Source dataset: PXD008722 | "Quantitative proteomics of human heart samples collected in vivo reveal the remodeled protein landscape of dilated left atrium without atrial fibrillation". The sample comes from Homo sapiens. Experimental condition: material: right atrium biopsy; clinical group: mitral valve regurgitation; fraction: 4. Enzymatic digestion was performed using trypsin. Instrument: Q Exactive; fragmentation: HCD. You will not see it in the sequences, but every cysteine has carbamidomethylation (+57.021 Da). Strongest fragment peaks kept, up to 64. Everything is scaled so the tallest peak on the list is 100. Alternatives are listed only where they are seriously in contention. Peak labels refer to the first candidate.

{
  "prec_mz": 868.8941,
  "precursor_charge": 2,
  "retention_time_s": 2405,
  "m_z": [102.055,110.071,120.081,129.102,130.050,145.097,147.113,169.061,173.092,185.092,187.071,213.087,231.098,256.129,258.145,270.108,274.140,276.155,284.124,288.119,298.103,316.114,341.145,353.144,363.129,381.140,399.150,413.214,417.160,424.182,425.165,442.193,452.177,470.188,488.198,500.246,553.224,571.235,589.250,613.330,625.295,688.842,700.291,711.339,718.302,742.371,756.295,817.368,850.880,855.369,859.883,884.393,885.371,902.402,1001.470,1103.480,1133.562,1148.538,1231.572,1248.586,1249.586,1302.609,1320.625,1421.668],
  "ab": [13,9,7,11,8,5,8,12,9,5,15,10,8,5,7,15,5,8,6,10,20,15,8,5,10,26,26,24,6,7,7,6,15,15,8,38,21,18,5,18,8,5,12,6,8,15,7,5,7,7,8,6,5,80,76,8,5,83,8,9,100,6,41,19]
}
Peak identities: {"147.11": "y1 +K", "276.16": "y2 +E", "413.21": "y3 +H", "500.25": "y4 +S", "613.33": "y5 +L", "742.37": "y6 +E", "902.40": "y7 +C", "1001.47": "y8 +V", "1148.54": "y9 +F", "1249.59": "y10 +T", "625.30": "y10^2", "1320.63": "y11 +A", "1421.67": "y12 +T", "711.34": "y12^2", "187.07": "b2 +EG", "316.11": "b3 +E", "417.16": "b4 +T", "488.20": "b5 +A", "589.25": "b6 +T", "129.10": "y1-H2O", "258.15": "y2-H2O", "884.39": "y7-H2O", "885.37": "y7-NH3", "1231.57": "y10-H2O", "1302.61": "y11-H2O", "169.06": "b2-H2O", "298.10": "b3-H2O", "399.15": "b4-H2O", "470.19": "b5-H2O", "571.24": "b6-H2O", "718.30": "b7-H2O", "817.37": "b8-H2O", "102.06": "a1", "288.12": "a3", "859.88": "prec-H2O^2", "145.10": "TA-CO internal", "173.09": "TA internal", "213.09": "ET-H2O internal", "231.10": "ET internal", "256.13": "TAT-H2O internal", "274.14": "TAT internal", "110.07": "imm. H", "120.08": "imm. F"}
Assignment: EGETATFVCELSHEK
Confidence in the match: 99%
Runners-up: none in contention
Mass error: +0.8 ppm | Share of listed intensity explained: 80% | Precursor neutral mass: 1735.774 Da | Order not shown by the fragments: E1-G2